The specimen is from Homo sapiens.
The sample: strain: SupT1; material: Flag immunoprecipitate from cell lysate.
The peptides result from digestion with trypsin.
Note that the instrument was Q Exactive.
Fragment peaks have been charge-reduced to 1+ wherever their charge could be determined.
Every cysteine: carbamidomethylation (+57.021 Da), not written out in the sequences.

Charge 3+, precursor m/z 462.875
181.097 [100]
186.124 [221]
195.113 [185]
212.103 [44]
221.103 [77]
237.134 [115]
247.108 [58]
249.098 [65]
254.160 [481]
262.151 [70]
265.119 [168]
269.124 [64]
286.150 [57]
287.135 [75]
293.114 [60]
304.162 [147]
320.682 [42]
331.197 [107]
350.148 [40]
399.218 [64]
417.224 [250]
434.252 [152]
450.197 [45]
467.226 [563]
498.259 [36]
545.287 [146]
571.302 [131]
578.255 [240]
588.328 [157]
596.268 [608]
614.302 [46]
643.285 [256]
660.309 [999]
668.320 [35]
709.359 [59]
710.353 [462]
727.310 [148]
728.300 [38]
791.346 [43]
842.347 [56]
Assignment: RPYQDMEYER
Conf.: high
Elemental formula: C59H87N17O20S
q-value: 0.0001
Taxon: Homo sapiens
Assignments:
mz,ion
237.134,b2-NH3
254.160,b2
265.119,internal-EY-CO
286.150,y2-H2O
287.135,y2-NH3
293.114,internal-EY
304.162,y2
399.218,b3-H2O
417.224,b3
450.197,y3-NH3
467.226,y3
545.287,b4
578.255,y4-H2O
596.268,y4
643.285,b5-NH3
660.309,b5
727.310,y5
791.346,b6
842.347,y6